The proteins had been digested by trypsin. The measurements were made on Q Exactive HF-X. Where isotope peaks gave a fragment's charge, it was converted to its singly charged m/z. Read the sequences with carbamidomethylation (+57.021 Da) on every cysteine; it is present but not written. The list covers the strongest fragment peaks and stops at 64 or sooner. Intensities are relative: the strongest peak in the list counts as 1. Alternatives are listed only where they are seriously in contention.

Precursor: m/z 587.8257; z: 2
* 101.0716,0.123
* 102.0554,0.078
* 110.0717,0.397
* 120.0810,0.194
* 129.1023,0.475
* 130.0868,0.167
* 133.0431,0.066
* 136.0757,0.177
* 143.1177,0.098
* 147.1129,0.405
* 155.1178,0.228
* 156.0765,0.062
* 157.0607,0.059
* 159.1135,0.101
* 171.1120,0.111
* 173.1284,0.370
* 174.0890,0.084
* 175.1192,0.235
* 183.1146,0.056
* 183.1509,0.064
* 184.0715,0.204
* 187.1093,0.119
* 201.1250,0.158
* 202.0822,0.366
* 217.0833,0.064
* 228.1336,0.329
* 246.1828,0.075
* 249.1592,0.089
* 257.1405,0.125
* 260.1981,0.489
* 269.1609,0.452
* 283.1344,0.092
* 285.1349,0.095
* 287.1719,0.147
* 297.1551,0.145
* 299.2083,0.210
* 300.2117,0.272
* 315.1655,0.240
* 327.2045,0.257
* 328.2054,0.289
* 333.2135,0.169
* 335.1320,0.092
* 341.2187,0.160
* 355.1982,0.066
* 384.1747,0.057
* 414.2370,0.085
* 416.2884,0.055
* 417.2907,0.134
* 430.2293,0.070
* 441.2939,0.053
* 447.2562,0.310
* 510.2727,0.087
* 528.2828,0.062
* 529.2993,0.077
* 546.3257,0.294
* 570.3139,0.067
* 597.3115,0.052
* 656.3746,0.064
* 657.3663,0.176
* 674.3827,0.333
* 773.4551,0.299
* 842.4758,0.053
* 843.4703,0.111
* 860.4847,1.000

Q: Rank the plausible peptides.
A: GGSISVQVNSVK
Match confidence: 99%
Other possibilities: none found

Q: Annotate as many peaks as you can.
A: {"imm. Q": 101.0716, "y_1-H2O+": 129.1023, "y_1-NH3+": 130.0868, "y_1+": 147.1129, "a_3+": 174.0890, "b_3-H2O+": 184.0715, "b_3+": 202.0822, "y_2+": 246.1828, "a_4+": 287.1719, "b_4-H2O+": 297.1551, "b_4+": 315.1655, "internal-VQV": 327.2045, "y_3+": 333.2135, "internal-SVQV": 414.2370, "y_4-NH3+": 430.2293, "y_4+": 447.2562, "y_5-NH3+": 529.2993, "y_5+": 546.3257, "y_6-H2O+": 656.3746, "y_6+": 674.3827, "y_7+": 773.4551, "y_8-H2O+": 842.4758, "y_8+": 860.4847}

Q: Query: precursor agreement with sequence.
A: Computed m/z 587.8250, giving +1.3 ppm error.

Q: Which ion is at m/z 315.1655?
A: m/z: 315.1655 | Ion: b_4+ | Description: the first 4 residues (GGSI), charge 1+

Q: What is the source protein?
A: Nucleolar and coiled-body phosphoprotein 1 (Nolc1, P41777), residues 689 to 700.

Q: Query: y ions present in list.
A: y1, y2, y3, y4, y5, y6, y7 and y8.